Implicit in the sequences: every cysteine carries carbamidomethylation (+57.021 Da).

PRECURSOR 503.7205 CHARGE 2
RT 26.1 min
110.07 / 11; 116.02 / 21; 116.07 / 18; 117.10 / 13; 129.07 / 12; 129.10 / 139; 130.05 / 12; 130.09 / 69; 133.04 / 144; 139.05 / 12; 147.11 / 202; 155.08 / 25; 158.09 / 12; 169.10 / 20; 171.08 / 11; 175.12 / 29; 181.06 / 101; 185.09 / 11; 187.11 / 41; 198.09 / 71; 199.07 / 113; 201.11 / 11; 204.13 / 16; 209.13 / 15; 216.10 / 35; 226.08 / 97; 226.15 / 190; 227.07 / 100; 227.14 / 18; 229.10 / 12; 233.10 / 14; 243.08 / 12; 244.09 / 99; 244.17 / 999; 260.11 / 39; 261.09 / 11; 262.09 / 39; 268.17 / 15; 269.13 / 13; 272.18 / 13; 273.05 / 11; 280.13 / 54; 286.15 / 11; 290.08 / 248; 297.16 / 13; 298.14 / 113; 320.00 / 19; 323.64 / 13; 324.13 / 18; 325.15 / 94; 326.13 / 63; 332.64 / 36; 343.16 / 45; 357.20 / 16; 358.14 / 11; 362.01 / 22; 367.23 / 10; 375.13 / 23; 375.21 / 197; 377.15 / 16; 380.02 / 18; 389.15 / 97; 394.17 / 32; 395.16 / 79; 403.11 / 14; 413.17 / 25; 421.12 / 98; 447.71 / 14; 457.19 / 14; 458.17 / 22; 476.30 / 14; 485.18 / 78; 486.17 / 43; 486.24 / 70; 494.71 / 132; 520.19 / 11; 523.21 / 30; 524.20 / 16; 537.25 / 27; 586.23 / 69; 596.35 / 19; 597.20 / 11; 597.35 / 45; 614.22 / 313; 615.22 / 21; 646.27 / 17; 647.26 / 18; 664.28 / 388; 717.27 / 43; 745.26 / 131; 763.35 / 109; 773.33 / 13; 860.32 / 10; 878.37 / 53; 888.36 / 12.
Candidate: QDVCEMPK (confidence 99%)
Modifications: only the fixed ones | Precursor mass error: +0.5 ppm | Bonds covered: 6 of 7 | Species: Homo sapiens | Precursor neutral mass: 1005.426 Da | Order taken from the database: C4-E5
Peak annotations: [(147.11, "y1 +K"), (244.17, "y2 +P"), (375.21, "y3 +M"), (664.28, "y5 +CE"), (332.64, "y5²⁺"), (763.35, "y6 +V"), (878.37, "y7 +D"), (244.09, "b2 +QD"), (343.16, "b3 +V"), (860.32, "b7"), (129.10, "y1-H2O"), (130.09, "y1-NH3"), (226.15, "y2-H2O"), (227.14, "y2-NH3"), (357.20, "y3-H2O"), (486.24, "y4-H2O"), (646.27, "y5-H2O"), (647.26, "y5-NH3"), (323.64, "y5-H2O²⁺"), (324.13, "y5-NH3²⁺"), (226.08, "b2-H2O"), (227.07, "b2-NH3"), (325.15, "b3-H2O"), (326.13, "b3-NH3"), (485.18, "b4-H2O"), (486.17, "b4-NH3"), (614.22, "b5-H2O"), (745.26, "b6-H2O"), (216.10, "a2"), (494.71, "p-H2O²⁺"), (201.11, "internal-MP-CO"), (229.10, "internal-MP"), (233.10, "internal-EM-CO"), (243.08, "internal-EM-H2O"), (260.11, "internal-VC"), (261.09, "internal-EM"), (262.09, "internal-CE-CO"), (290.08, "internal-CE"), (358.14, "internal-EMP"), (375.13, "internal-DVC"), (389.15, "internal-VCE"), (403.11, "internal-CEM-H2O"), (421.12, "internal-CEM"), (520.19, "internal-VCEM"), (133.04, "imm C(cam)")]

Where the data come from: The biological material was derived from Homo sapiens. The sample: clinical group: histologically normal; time: adult; material: testis; extract: basic reversed-phase peptide fractionation; method: basic reversed-phase fractionation, LTQ Orbitrap Elite; fraction: 12. The digesting enzyme was trypsin. Acquired with HCD fragmentation.